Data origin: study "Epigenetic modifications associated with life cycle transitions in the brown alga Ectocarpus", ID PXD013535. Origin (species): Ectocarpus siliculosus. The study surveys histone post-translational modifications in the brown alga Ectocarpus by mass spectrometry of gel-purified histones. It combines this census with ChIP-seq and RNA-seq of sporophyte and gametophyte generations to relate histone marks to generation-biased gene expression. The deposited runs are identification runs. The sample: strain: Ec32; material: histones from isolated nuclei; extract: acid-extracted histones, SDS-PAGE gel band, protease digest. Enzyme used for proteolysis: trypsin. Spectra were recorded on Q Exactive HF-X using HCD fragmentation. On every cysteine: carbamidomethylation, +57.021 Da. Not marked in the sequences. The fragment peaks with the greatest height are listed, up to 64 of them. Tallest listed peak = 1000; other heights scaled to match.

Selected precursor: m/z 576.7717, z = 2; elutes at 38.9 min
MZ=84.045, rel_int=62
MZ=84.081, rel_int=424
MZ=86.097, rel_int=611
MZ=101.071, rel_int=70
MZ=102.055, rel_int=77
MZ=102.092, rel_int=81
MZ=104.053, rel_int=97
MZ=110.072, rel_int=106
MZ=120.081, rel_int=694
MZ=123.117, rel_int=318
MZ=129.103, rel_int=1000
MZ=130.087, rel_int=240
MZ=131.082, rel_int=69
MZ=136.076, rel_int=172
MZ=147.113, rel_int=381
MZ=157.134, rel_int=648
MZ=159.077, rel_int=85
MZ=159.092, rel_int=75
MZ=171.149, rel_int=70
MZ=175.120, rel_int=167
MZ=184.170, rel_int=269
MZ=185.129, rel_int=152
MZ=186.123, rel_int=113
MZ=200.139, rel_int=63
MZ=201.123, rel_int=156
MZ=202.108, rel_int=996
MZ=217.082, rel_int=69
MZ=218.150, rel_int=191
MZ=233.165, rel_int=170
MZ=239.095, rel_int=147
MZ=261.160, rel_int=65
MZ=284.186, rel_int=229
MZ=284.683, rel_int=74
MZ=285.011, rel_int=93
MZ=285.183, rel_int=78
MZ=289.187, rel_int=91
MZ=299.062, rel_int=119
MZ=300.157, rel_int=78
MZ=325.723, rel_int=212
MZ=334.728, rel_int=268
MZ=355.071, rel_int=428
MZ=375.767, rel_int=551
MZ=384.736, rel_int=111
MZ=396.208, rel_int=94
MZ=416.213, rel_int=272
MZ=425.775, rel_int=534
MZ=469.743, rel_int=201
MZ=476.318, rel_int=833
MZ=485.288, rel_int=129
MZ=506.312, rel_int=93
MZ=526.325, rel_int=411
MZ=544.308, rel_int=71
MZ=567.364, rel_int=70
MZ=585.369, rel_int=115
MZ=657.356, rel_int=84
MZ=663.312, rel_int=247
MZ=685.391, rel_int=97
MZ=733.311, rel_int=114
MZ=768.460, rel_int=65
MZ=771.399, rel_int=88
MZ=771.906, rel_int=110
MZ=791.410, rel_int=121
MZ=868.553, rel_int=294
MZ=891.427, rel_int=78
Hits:
* (+42.01)-GDFKDQMAAK, probability 0.99
Modifications: acetylation on the N-terminus; Precursor mass error: +0.6 ppm; Explained intensity: 30%; Cleavages seen: 7 of 9; Protein: Uncharacterized protein (Esi_0125_0082, D7FJ28); Taxon: Ectocarpus siliculosus; Order not shown by the fragments: G1-D2, D5-Q6
Peak assignments: {"84.045": "Q-NH3 immonium", "84.081": "K-NH3 immonium", "101.071": "Q immonium", "104.053": "M immonium", "120.081": "F immonium", "129.103": "y(1)-H2O", "130.087": "y(1)-NH3", "147.113": "y(1)", "200.139": "y(2)-H2O", "201.123": "y(2)-NH3", "218.150": "y(2)", "289.187": "y(3)", "396.208": "y(7)^2", "469.743": "y(8)^2", "663.312": "y(6)", "733.311": "b(6)", "791.410": "y(7)"}